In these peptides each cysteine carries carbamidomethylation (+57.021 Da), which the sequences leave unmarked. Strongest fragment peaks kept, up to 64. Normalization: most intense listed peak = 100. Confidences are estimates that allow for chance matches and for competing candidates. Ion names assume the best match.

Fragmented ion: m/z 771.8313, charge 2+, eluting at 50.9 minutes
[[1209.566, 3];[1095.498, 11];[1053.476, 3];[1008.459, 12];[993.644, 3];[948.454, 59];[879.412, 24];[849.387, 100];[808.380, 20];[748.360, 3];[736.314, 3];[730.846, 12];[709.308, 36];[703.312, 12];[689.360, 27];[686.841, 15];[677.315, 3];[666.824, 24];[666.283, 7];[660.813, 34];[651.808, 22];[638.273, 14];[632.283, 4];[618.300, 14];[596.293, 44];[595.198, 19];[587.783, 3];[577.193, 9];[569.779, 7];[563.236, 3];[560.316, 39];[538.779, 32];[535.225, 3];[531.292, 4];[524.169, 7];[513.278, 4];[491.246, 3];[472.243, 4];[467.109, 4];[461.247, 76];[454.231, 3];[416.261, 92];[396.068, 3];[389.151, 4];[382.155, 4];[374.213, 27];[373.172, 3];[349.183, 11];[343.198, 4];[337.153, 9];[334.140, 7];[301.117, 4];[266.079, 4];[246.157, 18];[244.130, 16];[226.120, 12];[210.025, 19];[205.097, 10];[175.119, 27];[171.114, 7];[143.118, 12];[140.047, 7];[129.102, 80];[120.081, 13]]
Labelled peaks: 120.081 = imm F, 175.119 = y1, 205.097 = b2, 334.140 = b3, 349.183 = y3, 638.273 = y6, 709.308 = y7, 808.380 = y8, 879.412 = y9, 1008.459 = y10, 1095.498 = y11
Best match: FGENSEAVASSDSSR (fairly high, 90%)
Modified residues: none
Error: -7.4 ppm
Share of listed intensity explained: 16%
Taxon: Nematostella vectensis

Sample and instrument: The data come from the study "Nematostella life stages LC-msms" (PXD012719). The origin of the sample is Nematostella vectensis. The peptides come from proteins digested with trypsin. Note that the data were acquired on Q Exactive with HCD fragmentation.